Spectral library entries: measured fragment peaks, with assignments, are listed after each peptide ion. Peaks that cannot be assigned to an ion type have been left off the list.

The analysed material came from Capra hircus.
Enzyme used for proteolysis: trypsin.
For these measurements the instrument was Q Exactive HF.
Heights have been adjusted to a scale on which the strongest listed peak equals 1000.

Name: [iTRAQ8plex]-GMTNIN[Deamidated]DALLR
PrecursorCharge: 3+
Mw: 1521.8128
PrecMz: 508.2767
m/z 104.05 intensiteit 269 immonium M
m/z 157.13 intensiteit 36 internal AL-CO
m/z 158.09 intensiteit 75 y1-NH3
m/z 175.12 intensiteit 392 y1
m/z 185.13 intensiteit 70 internal AL
m/z 198.09 intensiteit 47 internal TN-H2O
m/z 216.10 intensiteit 72 internal TN
m/z 231.06 intensiteit 179 internal N[Deamidated]D
m/z 271.18 intensiteit 185 y2-NH3
m/z 288.20 intensiteit 113 y2
m/z 300.16 intensiteit 63 internal DAL
m/z 302.10 intensiteit 202 internal N[Deamidated]DA
m/z 362.23 intensiteit 1000 b1
m/z 401.29 intensiteit 111 y3
m/z 415.18 intensiteit 66 internal IN[Deamidated]DA
m/z 465.28 intensiteit 283 a2
m/z 472.32 intensiteit 578 y4
m/z 493.27 intensiteit 429 b2
m/z 566.32 intensiteit 38 a3
m/z 576.31 intensiteit 214 b3-H2O
m/z 587.35 intensiteit 377 y5
m/z 594.32 intensiteit 117 b3
m/z 680.37 intensiteit 63 a4
m/z 684.37 intensiteit 75 y6-H2O
m/z 685.35 intensiteit 101 y6-NH3
m/z 690.35 intensiteit 55 b4-H2O
m/z 702.38 intensiteit 679 y6
m/z 708.36 intensiteit 376 b4
m/z 815.46 intensiteit 79 y7
$$$$
Posterior probability: 99%

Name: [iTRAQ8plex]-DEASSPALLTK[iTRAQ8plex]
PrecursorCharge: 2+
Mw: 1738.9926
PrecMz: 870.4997
m/z 141.10 intensiteit 120 internal PA-CO
m/z 169.10 intensiteit 102 internal PA
m/z 256.13 intensiteit 52 internal SPA
m/z 305.21 intensiteit 220 tag ion
m/z 420.23 intensiteit 1000 b1
m/z 451.31 intensiteit 345 y1
m/z 521.28 intensiteit 142 a2
m/z 549.28 intensiteit 461 b2
m/z 552.36 intensiteit 267 y2
m/z 592.32 intensiteit 107 a3
m/z 620.31 intensiteit 362 b3
m/z 665.45 intensiteit 189 y3
m/z 679.35 intensiteit 77 a4
m/z 689.33 intensiteit 147 b4-H2O
m/z 707.35 intensiteit 309 b4
m/z 766.38 intensiteit 157 a5
m/z 776.37 intensiteit 363 b5-H2O
m/z 778.53 intensiteit 60 y4
m/z 794.38 intensiteit 409 b5
m/z 891.42 intensiteit 51 b6
m/z 934.48 intensiteit 128 a7
m/z 946.62 intensiteit 168 y6
m/z 962.47 intensiteit 566 b7
m/z 1033.66 intensiteit 60 y7
m/z 1075.55 intensiteit 303 b8
m/z 1188.64 intensiteit 109 b9
m/z 1271.68 intensiteit 52 b10-H2O
$$$$
Posterior probability: 99%

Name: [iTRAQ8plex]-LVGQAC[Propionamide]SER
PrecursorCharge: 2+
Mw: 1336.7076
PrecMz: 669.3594
m/z 112.09 intensiteit 149 immonium R-NH3
m/z 158.09 intensiteit 152 y1-NH3
m/z 175.12 intensiteit 797 y1
m/z 186.09 intensiteit 102 internal GQ
m/z 246.09 intensiteit 88 internal AC[Propionamide]
m/z 257.12 intensiteit 136 internal GQA
m/z 285.15 intensiteit 69 internal VGQ
m/z 287.14 intensiteit 105 y2-NH3
m/z 304.16 intensiteit 97 y2
m/z 374.17 intensiteit 141 y3-NH3
m/z 390.30 intensiteit 217 a1
m/z 391.19 intensiteit 85 y3
m/z 418.29 intensiteit 971 b1
m/z 431.17 intensiteit 64 internal GQAC[Propionamide]
m/z 517.36 intensiteit 162 b2
m/z 548.21 intensiteit 151 y4-NH3
m/z 565.24 intensiteit 139 y4
m/z 574.39 intensiteit 71 b3
m/z 636.28 intensiteit 244 y5
m/z 702.44 intensiteit 195 b4
m/z 764.33 intensiteit 130 y6
m/z 773.48 intensiteit 97 b5
m/z 804.33 intensiteit 114 y7-NH3
m/z 821.36 intensiteit 891 y7
m/z 903.40 intensiteit 137 y8-NH3
m/z 920.42 intensiteit 1000 y8
$$$$
Posterior probability: 90%

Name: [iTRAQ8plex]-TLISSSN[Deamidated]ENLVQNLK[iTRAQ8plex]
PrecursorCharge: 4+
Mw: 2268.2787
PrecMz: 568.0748
m/z 101.07 intensiteit 209 immonium Q
m/z 102.06 intensiteit 94 immonium E
m/z 183.11 intensiteit 57 internal IS-H2O
m/z 200.14 intensiteit 138 internal NL-CO
m/z 201.12 intensiteit 48 internal IS
m/z 217.08 intensiteit 82 internal N[Deamidated]E-CO
m/z 226.08 intensiteit 132 internal EN-H2O
m/z 228.13 intensiteit 127 internal NL
m/z 243.11 intensiteit 65 internal QN
m/z 244.09 intensiteit 54 internal EN
m/z 245.08 intensiteit 94 internal N[Deamidated]E
m/z 305.21 intensiteit 311 tag ion
m/z 332.11 intensiteit 71 internal SN[Deamidated]E
m/z 359.12 intensiteit 134 internal N[Deamidated]EN
m/z 406.26 intensiteit 494 b1
m/z 446.15 intensiteit 71 internal SN[Deamidated]EN
m/z 451.32 intensiteit 846 y1
m/z 472.20 intensiteit 49 internal N[Deamidated]ENL
m/z 491.35 intensiteit 163 a2
m/z 501.34 intensiteit 236 b2-H2O
m/z 519.34 intensiteit 1000 b2
m/z 564.40 intensiteit 255 y2
m/z 604.44 intensiteit 92 a3
m/z 632.43 intensiteit 367 b3
m/z 661.42 intensiteit 69 y3-NH3
m/z 678.44 intensiteit 279 y3
m/z 701.45 intensiteit 120 b4-H2O
m/z 719.46 intensiteit 98 b4
m/z 788.50 intensiteit 69 y4-H2O
m/z 789.47 intensiteit 235 y4-NH3
m/z 806.50 intensiteit 237 b5
m/z 905.57 intensiteit 100 y5
m/z 1137.59 intensiteit 40 b8
m/z 1251.62 intensiteit 53 b9
$$$$
Posterior probability: 90%
Other candidates: [iTRAQ8plex]-TLISSSNEN[Deamidated]LVQNLK[iTRAQ8plex] (prob. 5%)

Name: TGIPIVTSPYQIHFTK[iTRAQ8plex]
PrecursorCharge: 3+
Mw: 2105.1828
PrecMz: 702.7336
m/z 101.07 intensiteit 153 immonium Q
m/z 110.07 intensiteit 399 immonium H
m/z 136.08 intensiteit 206 immonium Y
m/z 159.08 intensiteit 331 b2
m/z 272.16 intensiteit 85 b3
m/z 305.21 intensiteit 169 tag ion
m/z 310.21 intensiteit 312 internal PIV
m/z 330.15 intensiteit 89 internal SPY-H2O
m/z 341.22 intensiteit 84 y3-H2O²⁺
m/z 348.16 intensiteit 83 internal SPY
m/z 369.21 intensiteit 95 b4
m/z 389.18 intensiteit 903 internal PYQ
m/z 418.75 intensiteit 330 y4²⁺
m/z 451.31 intensiteit 461 y1
m/z 476.21 intensiteit 193 internal SPYQ
m/z 502.27 intensiteit 195 internal PYQI
m/z 530.81 intensiteit 92 y6-NH3²⁺
m/z 552.36 intensiteit 752 y2
m/z 620.85 intensiteit 95 y7²⁺
m/z 639.32 intensiteit 108 internal PYQIH
m/z 669.38 intensiteit 461 y8²⁺
m/z 699.43 intensiteit 788 y3
m/z 712.89 intensiteit 103 y9²⁺
m/z 763.41 intensiteit 121 y10²⁺
m/z 812.95 intensiteit 119 y11²⁺
m/z 818.47 intensiteit 99 y4-H2O
m/z 836.49 intensiteit 1000 y4
m/z 949.57 intensiteit 330 y5
m/z 1337.75 intensiteit 149 y8
$$$$
Posterior probability: 99%

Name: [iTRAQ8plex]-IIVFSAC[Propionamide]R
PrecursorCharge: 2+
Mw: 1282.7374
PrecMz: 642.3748
m/z 112.09 intensiteit 126 immonium R-NH3
m/z 158.09 intensiteit 160 y1-NH3
m/z 175.12 intensiteit 514 y1
m/z 185.17 intensiteit 82 internal IV-CO
m/z 213.16 intensiteit 94 internal IV
m/z 218.10 intensiteit 59 internal AC[Propionamide]-CO
m/z 246.09 intensiteit 82 internal AC[Propionamide]
m/z 247.14 intensiteit 67 internal VF
m/z 315.11 intensiteit 102 internal SAC[Propionamide]-H2O
m/z 332.14 intensiteit 470 y2-NH3
m/z 333.12 intensiteit 59 internal SAC[Propionamide]
m/z 349.17 intensiteit 92 y2
m/z 390.30 intensiteit 163 a1
m/z 403.18 intensiteit 118 y3-NH3
m/z 418.29 intensiteit 705 b1
m/z 420.20 intensiteit 130 y3
m/z 490.21 intensiteit 114 y4-NH3
m/z 507.23 intensiteit 239 y4
m/z 531.38 intensiteit 349 b2
m/z 630.45 intensiteit 173 b3
m/z 637.28 intensiteit 134 y5-NH3
m/z 654.30 intensiteit 446 y5
m/z 736.34 intensiteit 59 y6-NH3
m/z 753.37 intensiteit 612 y6
m/z 777.51 intensiteit 55 b4
m/z 866.46 intensiteit 1000 y7
$$$$
Posterior probability: 90%